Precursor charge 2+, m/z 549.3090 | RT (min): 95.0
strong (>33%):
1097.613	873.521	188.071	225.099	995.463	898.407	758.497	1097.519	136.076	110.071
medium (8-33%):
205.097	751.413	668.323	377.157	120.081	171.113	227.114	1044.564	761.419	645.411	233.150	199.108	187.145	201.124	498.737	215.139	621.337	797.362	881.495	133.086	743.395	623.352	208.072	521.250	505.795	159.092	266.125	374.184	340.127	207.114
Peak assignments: y5 = 645.411; y6 = 758.497; y7 = 873.521; y8++ = 505.795; b2 = 225.099; b3 = 340.127; parent = 1097.613; H immonium = 110.071
Interpretation: SHDLMLLRL
P(correct): 0.99
Modified residues: none
Formula: C48H84N14O13S
Precursor error: -2.6 ppm
Intensity explained: 33%
Observed mass: 1096.603 Da
Order not shown by the fragments: M5-L9

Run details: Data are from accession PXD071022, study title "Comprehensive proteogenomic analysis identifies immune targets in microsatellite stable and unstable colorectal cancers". The sample derives from Homo sapiens. Conditions of this sample: material: primary tumor tissue (colon); clinical group: colorectal adenocarcinoma; extract: HLA class I peptides (W6/32 immunoprecipitation). The workflow contained no protease digestion step. The measurements were made on Orbitrap Ascend.